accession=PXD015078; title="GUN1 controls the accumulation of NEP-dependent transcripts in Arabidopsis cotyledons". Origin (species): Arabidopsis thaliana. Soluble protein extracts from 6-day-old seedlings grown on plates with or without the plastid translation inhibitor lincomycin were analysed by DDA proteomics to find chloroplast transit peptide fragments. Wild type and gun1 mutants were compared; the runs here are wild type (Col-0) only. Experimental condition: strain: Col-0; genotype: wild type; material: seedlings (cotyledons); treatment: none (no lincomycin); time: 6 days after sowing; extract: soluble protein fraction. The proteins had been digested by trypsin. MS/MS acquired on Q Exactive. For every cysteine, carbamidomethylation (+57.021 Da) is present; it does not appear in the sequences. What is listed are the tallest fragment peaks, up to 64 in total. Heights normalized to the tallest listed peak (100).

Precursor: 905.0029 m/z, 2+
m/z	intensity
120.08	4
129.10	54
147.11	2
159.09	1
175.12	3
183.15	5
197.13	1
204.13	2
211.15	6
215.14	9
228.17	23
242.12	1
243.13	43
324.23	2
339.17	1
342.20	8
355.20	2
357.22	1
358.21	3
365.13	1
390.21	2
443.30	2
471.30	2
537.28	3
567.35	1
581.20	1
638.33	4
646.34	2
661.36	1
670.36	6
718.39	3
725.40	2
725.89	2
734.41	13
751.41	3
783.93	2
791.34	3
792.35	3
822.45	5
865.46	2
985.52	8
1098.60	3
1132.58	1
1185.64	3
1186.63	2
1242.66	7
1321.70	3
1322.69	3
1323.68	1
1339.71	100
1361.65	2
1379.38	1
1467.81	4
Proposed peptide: LEVKPGSLYALTFGASR [99%]
Mods: none; Intensity explained: 72%; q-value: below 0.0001; Protein match: F17A17.37 protein (ATHA2-1, Q9SFB1); Position in protein: 98-114; Species: Arabidopsis thaliana; Residues whose order the peaks leave open: L1-E2, G14-S16
Fragment assignments: 120.08 imm. F; 175.12 y1+; 215.14 a2+; 228.17 int. VK; 242.12 int. PGS; 243.13 b2+; 342.20 b3+; 355.20 int. PGSL; 357.22 int. EVK; 390.21 y4+; 537.28 y5+; 567.35 b5+; 638.33 y6+; 661.36 y13-H2O++; 670.36 y13++; 725.40 y14-H2O++; 725.89 y14-NH3++; 734.41 y14++; 751.41 y7+; 783.93 y15++; 822.45 y8+; 985.52 y9+; 1098.60 y10+; 1185.64 y11+; 1242.66 y12+; 1321.70 y13-H2O+; 1322.69 y13-NH3+; 1339.71 y13+; 1467.81 y14+